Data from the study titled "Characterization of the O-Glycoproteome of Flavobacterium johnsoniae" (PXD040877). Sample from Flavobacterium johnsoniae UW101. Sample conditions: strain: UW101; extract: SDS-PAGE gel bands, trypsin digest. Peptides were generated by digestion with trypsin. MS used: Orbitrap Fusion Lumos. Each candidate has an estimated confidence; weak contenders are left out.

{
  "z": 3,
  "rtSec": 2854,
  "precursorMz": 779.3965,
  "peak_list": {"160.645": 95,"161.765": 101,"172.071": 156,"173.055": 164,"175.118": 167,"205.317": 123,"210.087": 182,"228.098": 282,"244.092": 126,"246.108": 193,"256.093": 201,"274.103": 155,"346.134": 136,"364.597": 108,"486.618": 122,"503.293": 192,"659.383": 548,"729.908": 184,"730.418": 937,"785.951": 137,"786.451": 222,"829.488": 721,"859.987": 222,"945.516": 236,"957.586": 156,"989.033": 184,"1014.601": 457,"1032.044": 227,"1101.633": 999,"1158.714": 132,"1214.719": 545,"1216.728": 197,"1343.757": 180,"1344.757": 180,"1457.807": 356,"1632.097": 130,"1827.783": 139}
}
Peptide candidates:
- N[Deamidated]GTSSGNFLNELSGKVAGVNITR (confidence 95%)
Modified residues: deamidation on N1; Calculated monoisotopic mass: 2335.1768 Da; Share of listed intensity explained: 75%; Observed mass: 2335.168 Da; Residues the ladder does not order: N1-G2, S4-F8, G18-V19, N20-T22
Ion assignments: 172.071 int(GN); 173.055 b2+; 175.118 y1+; 244.092 int(NE); 246.108 a3+; 256.093 b3-H2O+; 274.103 b3+; 346.134 int(SSGN); 503.293 y4+; 659.383 y6+; 730.418 y7+; 785.951 y15++; 786.451 y15++ M+1; 829.488 y8+; 957.586 y9+; 1014.601 y10+; 1032.044 y20++; 1101.633 y11+; 1214.719 y12+; 1343.757 y13+; 1344.757 y13+ M+1; 1457.807 y14+